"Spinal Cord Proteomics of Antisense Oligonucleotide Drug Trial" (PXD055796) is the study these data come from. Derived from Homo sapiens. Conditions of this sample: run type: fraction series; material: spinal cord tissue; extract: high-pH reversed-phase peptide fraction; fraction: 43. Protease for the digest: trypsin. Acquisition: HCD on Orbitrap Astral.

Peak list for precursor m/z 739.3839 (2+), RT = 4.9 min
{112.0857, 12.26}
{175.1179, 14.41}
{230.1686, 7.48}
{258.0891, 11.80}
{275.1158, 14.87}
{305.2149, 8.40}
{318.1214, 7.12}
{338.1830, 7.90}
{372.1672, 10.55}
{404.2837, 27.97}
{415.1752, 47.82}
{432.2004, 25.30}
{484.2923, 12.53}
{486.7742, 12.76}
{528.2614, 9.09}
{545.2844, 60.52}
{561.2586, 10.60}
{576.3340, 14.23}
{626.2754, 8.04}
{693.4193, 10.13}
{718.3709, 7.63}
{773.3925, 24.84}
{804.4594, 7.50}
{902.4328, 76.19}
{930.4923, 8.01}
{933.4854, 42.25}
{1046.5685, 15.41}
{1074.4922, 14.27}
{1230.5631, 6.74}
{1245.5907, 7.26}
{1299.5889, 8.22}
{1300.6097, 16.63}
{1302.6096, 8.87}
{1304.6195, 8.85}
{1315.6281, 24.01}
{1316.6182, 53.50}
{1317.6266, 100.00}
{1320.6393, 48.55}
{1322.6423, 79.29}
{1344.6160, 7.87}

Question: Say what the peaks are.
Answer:
175.12  y1 +R
432.20  y3 +PC(cam)
545.28  y4 +L
773.39  y6 +VE
902.43  y7 +E
1074.49  y9 +GD
404.28  b1 +(tmtpro)-V
576.33  b3 +GD
933.49  b6 +EVE
1046.57  b7 +L
318.12  y2-NH3
415.18  y3-NH3
528.26  y4-NH3
258.09  int PC(cam)
112.09  immonium R-NH3
305.21  whole tag

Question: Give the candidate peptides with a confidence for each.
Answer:
1. (tmtpro)-VGDEVELPC(cam)R	almost certain

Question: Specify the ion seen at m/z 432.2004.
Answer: The m/z 432.2004 peak is y3, meaning the last 3 residues (PCR), charge 1+.

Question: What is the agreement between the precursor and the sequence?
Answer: The m/z calculates to 739.3856, so the error is -2.3 ppm.

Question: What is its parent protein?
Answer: Myelin-oligodendrocyte glycoprotein (MOG, Q16653), residues 45 to 54.